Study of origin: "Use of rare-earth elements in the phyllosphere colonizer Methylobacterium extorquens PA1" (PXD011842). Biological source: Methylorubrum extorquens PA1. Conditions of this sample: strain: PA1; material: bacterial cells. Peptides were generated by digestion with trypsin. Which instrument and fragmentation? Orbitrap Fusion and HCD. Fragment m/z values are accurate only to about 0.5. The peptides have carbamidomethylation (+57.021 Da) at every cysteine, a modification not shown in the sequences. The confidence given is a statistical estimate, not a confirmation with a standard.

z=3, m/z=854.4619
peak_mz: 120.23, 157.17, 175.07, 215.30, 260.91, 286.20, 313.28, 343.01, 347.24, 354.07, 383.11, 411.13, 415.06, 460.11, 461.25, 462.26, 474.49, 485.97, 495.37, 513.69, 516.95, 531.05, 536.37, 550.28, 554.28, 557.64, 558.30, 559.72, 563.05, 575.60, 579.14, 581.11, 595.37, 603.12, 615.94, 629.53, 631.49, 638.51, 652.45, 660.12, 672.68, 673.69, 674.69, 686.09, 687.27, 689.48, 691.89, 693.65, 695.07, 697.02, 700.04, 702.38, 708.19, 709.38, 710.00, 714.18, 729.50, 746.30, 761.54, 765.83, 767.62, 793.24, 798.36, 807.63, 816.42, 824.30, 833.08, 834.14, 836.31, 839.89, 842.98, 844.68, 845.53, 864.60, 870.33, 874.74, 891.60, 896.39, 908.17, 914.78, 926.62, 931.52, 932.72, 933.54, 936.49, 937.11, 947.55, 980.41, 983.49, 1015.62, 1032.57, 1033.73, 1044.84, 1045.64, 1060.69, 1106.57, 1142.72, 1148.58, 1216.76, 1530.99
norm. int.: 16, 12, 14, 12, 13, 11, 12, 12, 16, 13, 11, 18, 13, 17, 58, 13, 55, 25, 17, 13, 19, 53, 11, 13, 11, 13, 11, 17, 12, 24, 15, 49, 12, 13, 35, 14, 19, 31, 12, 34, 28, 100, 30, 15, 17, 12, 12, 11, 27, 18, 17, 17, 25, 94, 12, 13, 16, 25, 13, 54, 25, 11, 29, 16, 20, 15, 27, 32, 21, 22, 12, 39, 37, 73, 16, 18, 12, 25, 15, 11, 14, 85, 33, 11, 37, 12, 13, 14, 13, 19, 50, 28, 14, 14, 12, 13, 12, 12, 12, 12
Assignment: AATKPHEVLLVADALTGQDAVNTAR (99%)
Modifications: none | Formula: C110H185N33O37 | Calculated monoisotopic mass: 2560.3609 Da | Intensity explained: 41% | Bond coverage: 14 of 24 | From protein: Signal recognition particle protein (ffh, A0AAX3WKD7) | Position in protein: 210-234 | Taxon: Methylorubrum extorquens | Measured neutral mass: 2560.364 Da | Stretches of unproven order: A1-V8, V11-A12, A20-V21, T23-A24
Peak annotations:
ion	m/z
y1	175.07
y3	347.24
y4	461.25
y6	631.49
y7	746.30
y9	931.52
y10	1032.57
y10^2	516.95
y12	1216.76
y17^2	864.60
b9	947.55
b9^2	474.49
b10	1060.69
b10^2	531.05
b12^2	615.94
b13^2	673.69
b14^2	709.38
b15^2	765.83
b17^2	844.68
y1-18	157.17
b11-17	1142.72
b14-18^2	700.04
b8-18 or b16^2	816.42
y4+i	462.26
y10+i	1033.73